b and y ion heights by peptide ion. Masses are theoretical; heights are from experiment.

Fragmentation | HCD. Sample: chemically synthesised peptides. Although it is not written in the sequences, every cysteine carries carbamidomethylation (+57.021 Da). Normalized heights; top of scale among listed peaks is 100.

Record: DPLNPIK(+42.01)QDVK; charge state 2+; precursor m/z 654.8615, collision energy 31
[147.113,5] <y1>|[213.087,23] <b2>|[246.181,11] <y2>|[326.171,25] <b3>|[361.208,3] <y3>
[435.258,12] <y7++>|[440.214,23] <b4>|[489.267,9] <y4>|[492.280,3] <y8++>|[537.267,2] <b5>
[597.348,3] <y10++>|[650.351,1] <b6>|[659.372,18] <y5>|[772.456,7] <y6>|[820.456,2] <b7>
[869.509,100] <y7>|[983.552,33] <y8>|[1063.542,1] <b9>|[1096.636,7] <y9>

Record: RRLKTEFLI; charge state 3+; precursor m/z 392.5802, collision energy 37
[132.102,59] <y1>|[157.108,7] <b2++>|[245.186,7] <y2>|[277.698,8] <b4++>|[313.210,3] <b2>
[328.222,3] <b5++>|[375.723,5] <y6++>|[392.254,7] <y3>|[392.743,100] <b6++>|[426.294,18] <b3>
[466.277,57] <b7++>|[522.819,13] <b8++>|[554.389,2] <b4>|[655.436,3] <b5>|[750.440,2] <y6>
[784.479,11] <b6>|[931.547,5] <b7>

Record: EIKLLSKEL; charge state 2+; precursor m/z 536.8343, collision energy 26
[243.134,100] <b2>|[261.145,24] <y2>|[371.229,6] <b3>|[389.239,18] <y3>|[406.766,12] <b7++>
[415.771,100] <y7++>|[471.287,88] <b8++>|[472.313,71] <y8++>|[476.271,59] <y4>|[484.313,35] <b4>
[589.356,65] <y5>|[597.397,24] <b5>|[684.429,24] <b6>|[702.440,76] <y6>|[812.524,41] <b7>
[830.535,76] <y7>|[941.567,12] <b8>

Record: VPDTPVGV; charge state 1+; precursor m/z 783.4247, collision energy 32
[175.108,1] <y2>|[197.128,44] <b2>|[274.176,6] <y3>|[312.155,10] <b3>|[371.229,100] <y4>
[413.203,44] <b4>|[472.277,16] <y5>|[510.256,19] <b5>|[609.324,20] <b6>|[666.346,16] <b7>
[684.356,28] <y7>

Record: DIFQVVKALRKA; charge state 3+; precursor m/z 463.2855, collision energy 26
[229.118,6] <b2>|[343.737,2] <y6++>|[442.806,4] <y8++>|[506.835,7] <y9++>|[558.372,3] <y5>
[580.369,100] <y10++>|[686.467,3] <y6>|[785.536,3] <y7>|[884.604,3] <y8>

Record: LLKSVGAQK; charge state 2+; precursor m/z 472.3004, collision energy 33
[147.113,27] <y1>|[227.175,13] <b2>|[275.171,9] <y2>|[346.208,4] <y3>|[355.270,2] <b3>
[359.216,36] <y7++>|[403.230,26] <y4>|[415.758,16] <y8++>|[442.302,4] <b4>|[502.298,19] <y5>
[589.330,100] <y6>|[669.429,3] <b7>|[717.425,98] <y7>|[797.488,2] <b8>|[830.509,16] <y8>

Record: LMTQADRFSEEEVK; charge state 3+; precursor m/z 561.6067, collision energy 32
[147.113,23] <y1>|[245.132,13] <b2>|[246.181,26] <y2>|[346.180,2] <b3>|[375.224,3] <y3>
[504.266,4] <y4>|[512.259,4] <y8++>|[569.772,4] <y9++>|[605.291,17] <y10++>|[633.309,1] <y5>
[660.302,2] <b6>|[669.320,17] <y11++>|[719.844,100] <y12++>|[720.341,63] <y6>|[785.364,31] <y13++>
[867.409,1] <y7>|[1023.511,1] <y8>|[1209.575,2] <y10>

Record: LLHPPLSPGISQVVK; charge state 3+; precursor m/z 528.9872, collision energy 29
[147.113,6] <y1>|[227.175,1] <b2>|[246.181,4] <y2>|[279.674,1] <b5++>|[336.216,2] <b6++>
[345.250,2] <y3>|[364.234,18] <b3>|[365.727,3] <y7++>|[379.732,5] <b7++>|[414.253,100] <y8++>
[428.258,2] <b8++>|[456.769,2] <b9++>|[457.769,8] <y9++>|[461.287,3] <b4>|[473.308,2] <y4>
[558.340,3] <b5>|[560.340,26] <y5>|[611.364,4] <y12++>|[671.424,16] <b6>|[673.424,10] <y6>
[730.446,37] <y7>|[758.456,31] <b7>|[827.499,30] <y8>|[912.530,8] <b9>|[914.531,4] <y9>